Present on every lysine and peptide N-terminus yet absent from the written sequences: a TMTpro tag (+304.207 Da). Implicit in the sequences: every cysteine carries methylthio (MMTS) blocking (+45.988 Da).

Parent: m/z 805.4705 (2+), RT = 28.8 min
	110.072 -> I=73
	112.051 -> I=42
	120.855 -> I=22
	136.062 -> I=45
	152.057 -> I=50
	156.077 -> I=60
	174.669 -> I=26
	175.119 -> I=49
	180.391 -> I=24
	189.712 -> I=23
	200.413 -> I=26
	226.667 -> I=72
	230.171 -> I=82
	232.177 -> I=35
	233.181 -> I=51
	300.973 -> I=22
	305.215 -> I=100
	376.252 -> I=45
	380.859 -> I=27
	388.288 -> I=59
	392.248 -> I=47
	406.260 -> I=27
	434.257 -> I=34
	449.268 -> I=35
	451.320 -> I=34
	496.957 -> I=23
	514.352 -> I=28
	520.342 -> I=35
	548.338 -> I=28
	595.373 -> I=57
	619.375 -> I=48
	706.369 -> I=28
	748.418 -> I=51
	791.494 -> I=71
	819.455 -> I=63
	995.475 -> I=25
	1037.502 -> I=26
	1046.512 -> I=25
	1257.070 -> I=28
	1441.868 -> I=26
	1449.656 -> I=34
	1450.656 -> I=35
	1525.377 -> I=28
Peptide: SGVAEAPVGSK
How sure: 99%
Not ruled out: none found
Molecular formula: C58[13C]14H122N14[15N]4O22
Calculated mass: 1608.9332 Da
Explained intensity: 32%
Bond coverage: 8 of 10
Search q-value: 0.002
Source protein: Bromodomain-containing protein 8 (BRD8, Q9H0E9)
Position in protein: 374-384
Organism: Homo sapiens
Observed mass: 1608.926 Da
Explained peaks:
- cleaved tag, 305.215
- b1, 392.248
- b2, 449.268
- y1, 451.320
- a3, 520.342
- b3, 548.338
- y3, 595.373
- b4, 619.375
- b5, 748.418
- y5, 791.494
- b6, 819.455

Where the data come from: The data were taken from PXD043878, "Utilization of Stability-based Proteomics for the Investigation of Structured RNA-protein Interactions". The sample derives from Homo sapiens. Experimental condition: strain: LNCaP; material: nuclear lysate. Protein digestion was performed with trypsin. Acquisition: HCD on Orbitrap Exploris 480.